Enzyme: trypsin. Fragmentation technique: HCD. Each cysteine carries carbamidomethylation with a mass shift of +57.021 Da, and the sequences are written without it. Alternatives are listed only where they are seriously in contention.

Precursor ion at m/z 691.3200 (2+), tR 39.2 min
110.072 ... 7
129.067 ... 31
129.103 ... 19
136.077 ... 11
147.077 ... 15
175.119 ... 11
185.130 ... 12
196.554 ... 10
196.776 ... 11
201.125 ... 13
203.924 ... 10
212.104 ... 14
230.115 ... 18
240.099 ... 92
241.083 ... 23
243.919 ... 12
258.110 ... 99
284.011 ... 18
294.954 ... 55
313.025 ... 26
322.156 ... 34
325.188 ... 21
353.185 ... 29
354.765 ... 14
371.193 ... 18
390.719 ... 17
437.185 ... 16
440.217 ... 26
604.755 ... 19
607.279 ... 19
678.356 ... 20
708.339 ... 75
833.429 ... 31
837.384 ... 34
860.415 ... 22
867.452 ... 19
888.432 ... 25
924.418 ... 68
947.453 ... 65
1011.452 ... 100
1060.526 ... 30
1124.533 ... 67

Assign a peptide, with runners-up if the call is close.
EQLSSETGLDM(+15.99)R
Posterior probability: 99%
Alternative assignments: none

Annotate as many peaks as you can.
y_1 (175.119) | y_2 (322.156) | y_3 (437.185) | y_6 (708.339) | y_7 (837.384) | y_8 (924.418) | y_9 (1011.452) | y_10 (1124.533) | b_2 (258.110) | b_3 (371.193) | y_8-CH4SO (860.415) | y_9-CH4SO (947.453) | b_2-H2O (240.099) | b_2-NH3 (241.083) | b_3-H2O (353.185) | b_4-H2O (440.217) | a_2 (230.115) | int LS (201.125)

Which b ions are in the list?
b2 and b3.

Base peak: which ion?
The identity of the m/z 1011.452 peak is y_9: the last 9 residues (SSETGLDMR), charge 1+.

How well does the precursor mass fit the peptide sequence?
The expected m/z is 691.3168, making the error +4.6 ppm.